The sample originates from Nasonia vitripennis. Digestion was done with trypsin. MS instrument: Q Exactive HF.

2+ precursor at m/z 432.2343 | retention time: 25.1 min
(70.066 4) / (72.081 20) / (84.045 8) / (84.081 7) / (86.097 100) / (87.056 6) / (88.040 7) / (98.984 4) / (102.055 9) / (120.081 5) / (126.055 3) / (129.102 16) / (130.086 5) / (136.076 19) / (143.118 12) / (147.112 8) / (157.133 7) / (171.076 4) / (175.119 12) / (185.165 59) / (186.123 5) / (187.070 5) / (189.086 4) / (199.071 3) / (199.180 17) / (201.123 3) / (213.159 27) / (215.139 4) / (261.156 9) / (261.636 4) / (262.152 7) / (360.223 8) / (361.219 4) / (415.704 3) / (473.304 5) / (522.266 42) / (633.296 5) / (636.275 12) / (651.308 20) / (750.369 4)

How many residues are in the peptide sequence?
7 amino acid residues.

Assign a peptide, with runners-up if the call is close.
IVEPYSR
Match confidence: almost certain, 98%

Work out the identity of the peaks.
imm P	70.066
imm V	72.081
imm E-H2O	84.045
imm L/I	86.097
imm E	102.055
imm Y	136.076
y(1)	175.119
a(2)	185.165
b(2)	213.159
y(4)^2	261.636
y(2)	262.152
y(4)	522.266
y(5)-H2O	633.296
y(5)	651.308
y(6)	750.369

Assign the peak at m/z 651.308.
That peak, m/z 651.308, is y(5): the last 5 residues (EPYSR), charge 1+.

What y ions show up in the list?
y1, y2, y4, y5 and y6.

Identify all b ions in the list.
b2.

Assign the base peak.
mz=86.097; ion=imm L/I; description=the immonium ion of leucine or isoleucine